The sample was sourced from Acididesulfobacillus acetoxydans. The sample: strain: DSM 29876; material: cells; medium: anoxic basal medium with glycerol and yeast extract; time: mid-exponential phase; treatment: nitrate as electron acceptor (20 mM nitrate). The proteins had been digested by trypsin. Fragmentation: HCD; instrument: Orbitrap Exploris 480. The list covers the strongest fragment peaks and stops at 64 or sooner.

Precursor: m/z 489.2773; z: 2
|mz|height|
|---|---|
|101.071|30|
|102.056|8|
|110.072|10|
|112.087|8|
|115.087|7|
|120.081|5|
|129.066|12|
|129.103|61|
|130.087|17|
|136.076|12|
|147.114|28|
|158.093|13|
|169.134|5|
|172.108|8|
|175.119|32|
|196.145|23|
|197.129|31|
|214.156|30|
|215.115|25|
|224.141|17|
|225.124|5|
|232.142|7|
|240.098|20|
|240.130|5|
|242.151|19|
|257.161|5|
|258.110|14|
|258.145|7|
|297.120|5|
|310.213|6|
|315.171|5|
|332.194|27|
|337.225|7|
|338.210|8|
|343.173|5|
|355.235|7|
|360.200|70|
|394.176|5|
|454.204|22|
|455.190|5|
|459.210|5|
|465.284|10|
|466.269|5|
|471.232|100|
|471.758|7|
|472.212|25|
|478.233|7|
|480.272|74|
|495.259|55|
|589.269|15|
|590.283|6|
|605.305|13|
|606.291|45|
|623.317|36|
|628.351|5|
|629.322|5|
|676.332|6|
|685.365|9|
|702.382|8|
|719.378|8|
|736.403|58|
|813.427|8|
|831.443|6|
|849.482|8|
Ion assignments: 147.114 is y1; 332.194 is y3; 495.259 is y4; 623.317 is y5; 736.403 is y6; 849.482 is y7; 242.151 is b2; 355.235 is b3; 831.443 is b7; 129.103 is y1-H2O; 130.087 is y1-NH3; 257.161 is y2-H2O; 258.145 is y2-NH3; 315.171 is y3-NH3; 478.233 is y4-NH3; 606.291 is y5-NH3; 719.378 is y6-NH3; 224.141 is b2-H2O; 225.124 is b2-NH3; 337.225 is b3-H2O; 338.210 is b3-NH3; 465.284 is b4-H2O; 466.269 is b4-NH3; 628.351 is b5-H2O; 685.365 is b6-H2O; 813.427 is b7-H2O; 101.071 is a1; 214.156 is a2; 480.272 is precursor-H2O++; 136.076 is immonium Y
Putative IDs:
* QLIQYGQK (prob. 0.99)
Monoisotopic mass: 976.5342 Da | Intensity explained: 53% | Cleavages seen: 6 of 7 | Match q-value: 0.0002 | From protein: Heavy-metal chelation domain protein (DEACI_4112, A0A8S0WAA8) | Protein positions: 242-249 | Observed mass: 976.540 Da | Residues whose order the peaks leave open: G6-Q7